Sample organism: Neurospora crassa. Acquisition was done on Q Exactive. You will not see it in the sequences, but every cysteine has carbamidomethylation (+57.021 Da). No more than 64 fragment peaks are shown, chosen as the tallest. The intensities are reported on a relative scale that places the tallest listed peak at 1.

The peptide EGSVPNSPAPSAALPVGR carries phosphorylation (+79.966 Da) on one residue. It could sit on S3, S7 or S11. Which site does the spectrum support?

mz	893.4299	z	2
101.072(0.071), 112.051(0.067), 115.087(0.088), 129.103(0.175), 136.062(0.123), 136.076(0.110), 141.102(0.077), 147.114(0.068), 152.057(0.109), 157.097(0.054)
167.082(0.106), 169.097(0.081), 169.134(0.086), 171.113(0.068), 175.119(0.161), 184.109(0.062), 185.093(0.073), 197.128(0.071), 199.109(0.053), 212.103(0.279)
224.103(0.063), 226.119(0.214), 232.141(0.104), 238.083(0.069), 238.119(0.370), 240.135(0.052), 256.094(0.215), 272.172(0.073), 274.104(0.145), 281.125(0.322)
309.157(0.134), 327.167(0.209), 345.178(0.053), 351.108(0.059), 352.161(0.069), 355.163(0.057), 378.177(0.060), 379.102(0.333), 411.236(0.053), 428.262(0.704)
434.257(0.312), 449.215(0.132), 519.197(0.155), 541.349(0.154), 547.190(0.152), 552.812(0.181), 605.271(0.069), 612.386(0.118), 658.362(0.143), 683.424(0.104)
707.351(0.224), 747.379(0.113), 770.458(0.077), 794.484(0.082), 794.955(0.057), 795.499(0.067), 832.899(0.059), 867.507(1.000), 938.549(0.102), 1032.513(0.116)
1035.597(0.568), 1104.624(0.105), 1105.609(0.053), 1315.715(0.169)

The residue carrying it is S7: EGSVPNS[+79.9663]PAPSAALPVGR. S7 fits b3 at 274.104 and y14^2+ at 707.351; the alternative, S3, fails to. With the modification on S7 there is a fit to y9^2+ at 434.257, y9 at 867.507 and y11 at 1035.597; with it on S11 there is not.

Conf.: 0.99
Annotated peaks: 175.119 is y1 | 232.141 is y2 | 428.262 is y4 | 541.349 is y5 | 612.386 is y6 | 683.424 is y7 | 770.458 is y8 | 867.507 is y9 | 434.257 is y9^2+ | 938.549 is y10 | 1035.597 is y11 | 707.351 is y14^2+ | 274.104 is b3 | 411.236 is y4-17 | 1104.624 is y12-98 | 552.812 is y12-98^2+ | 1315.715 is y14-98 | 658.362 is y14-98^2+ | 256.094 is b3-18 | 355.163 is b4-18 | 129.103 is VG-28 internal | 141.102 is PA-28 internal | 157.097 is VG internal | 167.082 is PS-18 internal | 169.097 is PA internal | 169.134 is VP-28 internal | 184.109 is PN-28 internal | 185.093 is PS internal | 197.128 is VP internal | 212.103 is PN internal | 327.167 is APSA internal | 379.102 is PNS[+79.9663] internal | 547.190 is PNS[+79.9663]PA internal